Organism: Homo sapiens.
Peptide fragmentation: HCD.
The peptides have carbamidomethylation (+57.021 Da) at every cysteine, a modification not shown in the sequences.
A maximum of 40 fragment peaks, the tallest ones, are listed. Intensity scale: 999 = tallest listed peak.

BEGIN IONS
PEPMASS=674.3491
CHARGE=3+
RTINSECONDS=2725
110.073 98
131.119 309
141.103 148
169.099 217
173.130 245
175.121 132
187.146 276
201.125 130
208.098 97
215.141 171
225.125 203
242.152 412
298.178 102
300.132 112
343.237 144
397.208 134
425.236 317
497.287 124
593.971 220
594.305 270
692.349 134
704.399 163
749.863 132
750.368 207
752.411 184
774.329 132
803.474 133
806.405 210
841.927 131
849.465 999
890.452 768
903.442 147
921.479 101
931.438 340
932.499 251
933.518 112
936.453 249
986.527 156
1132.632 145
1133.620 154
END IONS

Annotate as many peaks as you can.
{"110.073": "immonium H", "141.103": "PA-CO internal", "169.099": "PA internal", "175.121": "y1", "225.125": "b2-NH3", "242.152": "b2", "397.208": "PALD internal", "425.236": "y9++", "497.287": "y5", "593.971": "y17+++", "594.305": "y17+++ isotope", "692.349": "y13++", "749.863": "y14++", "750.368": "y14++ isotope", "752.411": "y8", "806.405": "y15++", "841.927": "y16++", "849.465": "y9", "890.452": "y17++", "986.527": "y10"}

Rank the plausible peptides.
LQPALDSYFHPPGTPAPGR
Confidence: 99%